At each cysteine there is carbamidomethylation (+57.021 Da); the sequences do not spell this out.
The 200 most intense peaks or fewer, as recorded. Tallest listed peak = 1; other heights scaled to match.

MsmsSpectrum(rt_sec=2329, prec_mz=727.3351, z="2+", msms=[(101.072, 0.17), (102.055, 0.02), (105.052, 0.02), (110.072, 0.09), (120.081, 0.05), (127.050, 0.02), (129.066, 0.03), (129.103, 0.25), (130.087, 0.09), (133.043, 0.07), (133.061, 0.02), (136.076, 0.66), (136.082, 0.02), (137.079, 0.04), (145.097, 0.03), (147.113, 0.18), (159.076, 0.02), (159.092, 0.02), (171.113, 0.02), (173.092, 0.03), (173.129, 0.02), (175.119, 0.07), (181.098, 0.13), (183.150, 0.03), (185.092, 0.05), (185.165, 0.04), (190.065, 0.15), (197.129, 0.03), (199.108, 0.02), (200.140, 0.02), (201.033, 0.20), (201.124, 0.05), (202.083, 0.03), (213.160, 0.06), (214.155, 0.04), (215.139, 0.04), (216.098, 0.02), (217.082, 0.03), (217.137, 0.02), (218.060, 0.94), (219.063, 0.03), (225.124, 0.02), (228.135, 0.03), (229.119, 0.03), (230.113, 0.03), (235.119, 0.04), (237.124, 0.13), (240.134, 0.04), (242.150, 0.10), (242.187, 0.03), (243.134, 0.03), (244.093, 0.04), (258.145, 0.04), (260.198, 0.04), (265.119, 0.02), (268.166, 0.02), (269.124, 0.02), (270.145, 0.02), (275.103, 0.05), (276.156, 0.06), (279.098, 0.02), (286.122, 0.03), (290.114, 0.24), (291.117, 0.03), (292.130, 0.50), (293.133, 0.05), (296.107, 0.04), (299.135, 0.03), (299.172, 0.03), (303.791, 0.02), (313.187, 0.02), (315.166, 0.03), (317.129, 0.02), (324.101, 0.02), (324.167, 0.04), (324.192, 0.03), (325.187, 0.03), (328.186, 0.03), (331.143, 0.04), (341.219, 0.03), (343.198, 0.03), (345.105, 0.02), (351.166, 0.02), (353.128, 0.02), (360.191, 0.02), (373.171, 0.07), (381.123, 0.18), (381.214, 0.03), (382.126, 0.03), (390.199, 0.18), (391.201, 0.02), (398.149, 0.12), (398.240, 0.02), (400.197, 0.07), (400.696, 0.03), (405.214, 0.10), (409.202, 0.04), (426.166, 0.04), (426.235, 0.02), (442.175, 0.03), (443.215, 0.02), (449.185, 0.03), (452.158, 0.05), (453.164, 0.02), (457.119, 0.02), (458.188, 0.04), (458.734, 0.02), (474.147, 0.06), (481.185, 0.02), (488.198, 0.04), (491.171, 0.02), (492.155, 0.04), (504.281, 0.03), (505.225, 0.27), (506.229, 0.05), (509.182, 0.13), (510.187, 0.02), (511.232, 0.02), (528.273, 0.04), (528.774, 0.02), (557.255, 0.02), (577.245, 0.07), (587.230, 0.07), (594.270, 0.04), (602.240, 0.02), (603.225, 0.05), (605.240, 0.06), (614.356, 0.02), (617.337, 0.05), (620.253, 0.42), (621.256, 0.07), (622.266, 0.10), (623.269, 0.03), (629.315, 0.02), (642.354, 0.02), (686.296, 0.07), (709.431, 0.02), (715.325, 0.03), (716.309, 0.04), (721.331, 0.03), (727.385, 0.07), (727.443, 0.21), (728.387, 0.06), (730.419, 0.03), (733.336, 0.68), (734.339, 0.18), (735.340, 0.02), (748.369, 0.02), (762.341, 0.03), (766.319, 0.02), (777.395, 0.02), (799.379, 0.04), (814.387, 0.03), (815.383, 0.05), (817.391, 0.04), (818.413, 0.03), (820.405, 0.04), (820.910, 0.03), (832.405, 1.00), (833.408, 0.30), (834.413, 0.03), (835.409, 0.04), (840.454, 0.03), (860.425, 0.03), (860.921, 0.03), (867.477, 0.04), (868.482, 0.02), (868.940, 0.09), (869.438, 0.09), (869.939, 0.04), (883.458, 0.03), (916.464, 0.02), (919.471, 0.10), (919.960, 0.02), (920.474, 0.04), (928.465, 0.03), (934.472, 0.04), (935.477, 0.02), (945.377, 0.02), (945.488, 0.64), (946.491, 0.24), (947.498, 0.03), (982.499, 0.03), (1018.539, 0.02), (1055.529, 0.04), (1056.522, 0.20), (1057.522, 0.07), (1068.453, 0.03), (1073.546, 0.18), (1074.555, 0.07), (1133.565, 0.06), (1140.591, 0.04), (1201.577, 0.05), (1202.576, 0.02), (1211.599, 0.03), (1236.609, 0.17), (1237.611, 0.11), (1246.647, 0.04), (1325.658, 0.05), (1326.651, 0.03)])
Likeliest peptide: no reliable match
Observed mass: 1452.656 Da

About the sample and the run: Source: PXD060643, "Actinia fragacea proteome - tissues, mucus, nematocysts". The sample originates from Actinia fragacea. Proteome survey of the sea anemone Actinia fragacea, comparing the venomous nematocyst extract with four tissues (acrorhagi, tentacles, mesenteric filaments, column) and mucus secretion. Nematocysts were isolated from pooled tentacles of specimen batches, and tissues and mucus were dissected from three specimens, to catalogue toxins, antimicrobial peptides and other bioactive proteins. Experimental condition: extract: SDT buffer protein extract, trypsin digest. Protein cleavage by trypsin. Spectra from Q Exactive HF, fragmentation method HCD.